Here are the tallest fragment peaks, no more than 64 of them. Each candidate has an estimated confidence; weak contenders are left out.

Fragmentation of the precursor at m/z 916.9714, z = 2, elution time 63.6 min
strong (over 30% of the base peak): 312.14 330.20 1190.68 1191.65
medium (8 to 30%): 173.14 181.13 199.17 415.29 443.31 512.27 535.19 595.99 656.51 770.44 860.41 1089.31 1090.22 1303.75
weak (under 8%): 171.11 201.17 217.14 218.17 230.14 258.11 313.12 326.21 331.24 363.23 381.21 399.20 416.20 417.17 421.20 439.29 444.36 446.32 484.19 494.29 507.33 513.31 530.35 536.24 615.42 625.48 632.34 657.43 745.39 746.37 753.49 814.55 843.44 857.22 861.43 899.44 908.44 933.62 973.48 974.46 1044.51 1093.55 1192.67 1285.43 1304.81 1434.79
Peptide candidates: {"SIPTMIPC(+57.02)YNPIDIAK": "high, 99%"}
PTMs: carbamidomethylation on C8; Chemical formula: C82H133N19O24S2; Precursor error: +3.8 ppm; Explained intensity: 44%; Cleavages seen: 9 of 15; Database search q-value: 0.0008; Organism: Trypanosoma brucei; Observed mass: 1831.928 Da
Fragment ions: a2+ at 173.14; y2+ at 218.17; b4-H2O+ at 381.21; b4+ at 399.20; y4+ at 446.32; b5-H2O+ at 512.27; b5+ at 530.35; y10++ at 595.99; a6+ at 615.42; b6-H2O+ at 625.48; y6+ at 656.51; y6+ isotope at 657.43; y7-NH3+ at 753.49; y7+ at 770.44; y8+ at 933.62; y9+ at 1093.55; y10+ at 1190.68; y10+ isotope at 1191.65; y11+ at 1303.75; y11+ isotope at 1304.81; y12+ at 1434.79

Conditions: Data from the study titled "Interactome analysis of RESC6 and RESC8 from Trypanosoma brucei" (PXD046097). The biological material was derived from Trypanosoma brucei. Recorded for this sample: strain: procyclic form 29-13; material: mitochondrial extract; extract: streptavidin pulldown of biotinylated proteins; genotype: RESC8-TurboID, RESC14 RNAi. Protease for the digest: trypsin. Note that the data were acquired on Orbitrap Fusion Lumos with HCD fragmentation. The fragment scans are low resolution (about ±0.5 m/z).